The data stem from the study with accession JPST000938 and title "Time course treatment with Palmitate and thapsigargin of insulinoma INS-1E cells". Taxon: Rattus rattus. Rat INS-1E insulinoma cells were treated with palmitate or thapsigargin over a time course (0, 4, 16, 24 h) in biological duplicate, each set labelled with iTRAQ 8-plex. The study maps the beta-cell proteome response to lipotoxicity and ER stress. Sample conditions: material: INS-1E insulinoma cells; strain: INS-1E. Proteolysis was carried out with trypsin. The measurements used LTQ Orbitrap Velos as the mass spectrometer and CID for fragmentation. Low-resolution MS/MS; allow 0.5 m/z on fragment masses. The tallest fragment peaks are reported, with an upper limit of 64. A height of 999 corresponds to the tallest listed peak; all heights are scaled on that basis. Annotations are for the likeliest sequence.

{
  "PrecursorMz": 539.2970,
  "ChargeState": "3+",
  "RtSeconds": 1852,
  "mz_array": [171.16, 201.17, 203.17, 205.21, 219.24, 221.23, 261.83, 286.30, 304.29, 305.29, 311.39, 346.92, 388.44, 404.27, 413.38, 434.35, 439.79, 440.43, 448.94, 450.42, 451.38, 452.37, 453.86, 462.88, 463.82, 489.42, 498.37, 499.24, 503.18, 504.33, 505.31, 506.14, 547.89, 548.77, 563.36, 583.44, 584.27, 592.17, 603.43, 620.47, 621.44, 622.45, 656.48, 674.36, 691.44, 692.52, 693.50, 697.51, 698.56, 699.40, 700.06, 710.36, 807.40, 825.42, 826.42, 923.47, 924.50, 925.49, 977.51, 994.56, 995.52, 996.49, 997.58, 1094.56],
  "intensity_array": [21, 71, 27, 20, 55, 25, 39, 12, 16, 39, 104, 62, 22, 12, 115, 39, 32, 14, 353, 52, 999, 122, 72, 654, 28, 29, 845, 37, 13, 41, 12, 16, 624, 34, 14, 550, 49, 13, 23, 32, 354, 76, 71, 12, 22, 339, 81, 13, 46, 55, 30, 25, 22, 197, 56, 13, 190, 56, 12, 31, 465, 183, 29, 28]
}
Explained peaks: 451.38: y1 +K[iTRAQ8plex], 261.83: y2²⁺ +A, 621.44: y3 +V, 311.39: y3²⁺, 692.52: y4 +A, 346.92: y4²⁺, 563.36: b2 +[iTRAQ8plex]-EE, 710.36: b3 +M[Oxidation], 825.42: b4 +D, 413.38: b4²⁺, 924.50: b5 +V, 462.88: b5²⁺, 995.52: b6 +A, 498.37: b6²⁺, 1094.56: b7 +V, 547.89: b7²⁺, 583.44: b8²⁺ +A, 603.43: y3-H2O, 807.40: b4-H2O, 489.42: b6-H2O²⁺, 452.37: y1 13C, 622.45: y3 13C, 693.50: y4 13C, 826.42: b4 13C, 925.49: b5 13C, 996.49: b6 13C
Peptide call: [iTRAQ8plex]-EEM[Oxidation]DVAVAK[iTRAQ8plex]
Match confidence: firm, 99%
Modifications: an iTRAQ 8-plex tag on the N-terminus, oxidation on M3 and an iTRAQ 8-plex tag on K9 | Molecular formula: C55[13C]14H118N16[15N]2O23S | Backbone bonds with an ion: 7 of 8 | Measured neutral mass: 1614.869 Da